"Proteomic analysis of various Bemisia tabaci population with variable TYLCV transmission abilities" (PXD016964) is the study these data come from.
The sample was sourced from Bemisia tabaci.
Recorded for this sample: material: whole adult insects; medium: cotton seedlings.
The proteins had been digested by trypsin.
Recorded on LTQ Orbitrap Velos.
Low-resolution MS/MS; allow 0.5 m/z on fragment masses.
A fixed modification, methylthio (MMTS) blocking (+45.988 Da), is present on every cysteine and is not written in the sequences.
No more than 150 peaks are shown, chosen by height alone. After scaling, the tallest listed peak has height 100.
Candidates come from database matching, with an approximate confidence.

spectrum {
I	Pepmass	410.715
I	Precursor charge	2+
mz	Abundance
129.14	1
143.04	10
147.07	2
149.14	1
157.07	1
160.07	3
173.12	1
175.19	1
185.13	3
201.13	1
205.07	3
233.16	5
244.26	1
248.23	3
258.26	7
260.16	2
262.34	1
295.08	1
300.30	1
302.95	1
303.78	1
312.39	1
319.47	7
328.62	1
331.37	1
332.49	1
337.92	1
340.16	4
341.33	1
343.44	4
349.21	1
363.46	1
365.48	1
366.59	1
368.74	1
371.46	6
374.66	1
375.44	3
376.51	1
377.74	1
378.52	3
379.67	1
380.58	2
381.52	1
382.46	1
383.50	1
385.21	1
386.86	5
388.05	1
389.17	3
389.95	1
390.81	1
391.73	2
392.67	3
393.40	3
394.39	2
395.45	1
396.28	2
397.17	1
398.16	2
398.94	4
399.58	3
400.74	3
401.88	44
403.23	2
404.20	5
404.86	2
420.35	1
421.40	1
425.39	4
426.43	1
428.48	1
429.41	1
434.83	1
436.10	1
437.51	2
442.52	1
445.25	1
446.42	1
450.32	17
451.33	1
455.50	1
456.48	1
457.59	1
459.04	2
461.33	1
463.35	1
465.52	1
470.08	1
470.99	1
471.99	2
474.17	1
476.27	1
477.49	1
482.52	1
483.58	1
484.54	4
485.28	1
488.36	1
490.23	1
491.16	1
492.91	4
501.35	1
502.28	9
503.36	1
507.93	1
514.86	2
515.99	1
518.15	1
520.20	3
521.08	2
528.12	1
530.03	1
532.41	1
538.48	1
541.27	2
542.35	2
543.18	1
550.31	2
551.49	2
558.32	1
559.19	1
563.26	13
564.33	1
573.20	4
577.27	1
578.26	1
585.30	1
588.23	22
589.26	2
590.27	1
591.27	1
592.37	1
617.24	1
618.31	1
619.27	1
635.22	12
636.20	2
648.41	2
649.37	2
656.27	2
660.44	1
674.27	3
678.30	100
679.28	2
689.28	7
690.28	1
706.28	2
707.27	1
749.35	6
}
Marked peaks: b2 = 143.04; y2 = 248.23; b3 = 258.26; precursor-H2O^2 = 401.88; y4 = 450.32; y4+i = 451.33; b5 = 502.28; b5+i = 503.36; y5 = 563.26; y5+i = 564.33; b6 = 573.20; b7 = 674.27; y6 = 678.30; y6+i = 679.28; y7 = 749.35
Suggested sequence: AADLMATK, secure
Molecular formula: C34H61N9O12S | Matched intensity: 47% | Bonds covered: 7 of 7 | Species: Bemisia tabaci | Observed mass: 819.415 Da | Residues whose order the peaks leave open: none